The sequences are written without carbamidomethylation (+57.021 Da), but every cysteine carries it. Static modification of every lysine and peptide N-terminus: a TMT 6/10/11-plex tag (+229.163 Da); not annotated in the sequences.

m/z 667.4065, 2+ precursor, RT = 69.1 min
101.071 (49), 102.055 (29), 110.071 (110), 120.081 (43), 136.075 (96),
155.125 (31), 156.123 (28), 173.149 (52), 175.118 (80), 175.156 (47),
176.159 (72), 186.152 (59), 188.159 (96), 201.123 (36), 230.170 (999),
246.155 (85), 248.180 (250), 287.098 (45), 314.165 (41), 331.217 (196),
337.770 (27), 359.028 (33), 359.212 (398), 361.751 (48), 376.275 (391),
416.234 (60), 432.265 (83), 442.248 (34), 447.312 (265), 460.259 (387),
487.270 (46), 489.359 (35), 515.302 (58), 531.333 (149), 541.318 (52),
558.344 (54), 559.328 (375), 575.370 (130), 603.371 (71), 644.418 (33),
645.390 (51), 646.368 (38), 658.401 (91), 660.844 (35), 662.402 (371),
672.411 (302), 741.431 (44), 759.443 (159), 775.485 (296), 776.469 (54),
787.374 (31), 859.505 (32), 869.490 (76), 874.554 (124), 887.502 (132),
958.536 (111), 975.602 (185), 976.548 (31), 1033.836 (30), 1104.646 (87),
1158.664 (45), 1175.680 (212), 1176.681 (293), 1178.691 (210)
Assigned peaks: 376.275 (y1+ +K); 447.312 (y2+ +A); 575.370 (y3+ +Q); 662.402 (y4+ +S); 775.485 (y5+ +L); 874.554 (y6+ +V); 975.602 (y7+ +T); 359.212 (b1+ +E); 460.259 (b2+ +T); 559.328 (b3+ +V); 672.411 (b4+ +L); 759.443 (b5+ +S); 887.502 (b6+ +Q); 958.536 (b7+ +A); 558.344 (y3-NH3+); 442.248 (b2-H2O+); 541.318 (b3-H2O+); 741.431 (b5-H2O+); 869.490 (b6-H2O+); 331.217 (a1+); 432.265 (a2+); 531.333 (a3+); 644.418 (a4+); 859.505 (a6+); 658.401 (precursor-H2O++); 201.123 (int. TV); 101.071 (imm. Q); 102.055 (imm. E); 230.170 (whole tag)
Ranking:
1) ETVLSQAK	99%
Elemental formula: C53[13C]8H106N12[15N]2O18
Share of listed intensity explained: 68%
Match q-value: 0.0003

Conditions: This one is from Mus musculus. Recorded for this sample: material: primary lung fibroblasts; tmt channels: control, hypoosmotic, hyperosmotic, low temperature, high temperature (duplicates) mixed in one run. Enzymatic digestion was performed using trypsin. For these measurements the instrument was Q Exactive and fragmentation was done by HCD.